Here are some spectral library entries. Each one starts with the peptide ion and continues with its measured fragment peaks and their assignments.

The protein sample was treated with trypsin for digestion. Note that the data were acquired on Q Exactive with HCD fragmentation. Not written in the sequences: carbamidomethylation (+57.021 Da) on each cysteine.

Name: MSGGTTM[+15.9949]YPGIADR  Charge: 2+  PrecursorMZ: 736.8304
102.055 4
104.053 17 Imm-M
110.072 8
129.102 18
130.087 4
136.076 10 Imm-Y
146.064 11
147.113 7
158.092 6 y1-NH3
159.076 5 int. GT
175.119 41 y1
185.092 5
187.071 4 int. AD
191.085 11 a2
202.082 4 int. SGG
219.080 5 b2
226.119 5
258.091 6 b3-H2O
285.119 9
303.130 4 int. SGGT
332.127 4
361.183 15 y3
368.157 4
454.230 5 int. PGIAD
531.288 14 y5
611.316 7 y6-NH3
626.327 4
628.342 100 y6
673.331 5
704.906 16
774.380 5 y7-NH3
791.404 44 y7
874.441 20 y8-CH4SO
938.440 13 y8
975.491 25 y9-CH4SO
1039.484 7 y9
1076.537 6 y10-CH4SO
1133.559 5 y11-CH4SO
1190.576 8 y12-CH4SO
1277.609 7 y13-CH4SO
Reliability: 99%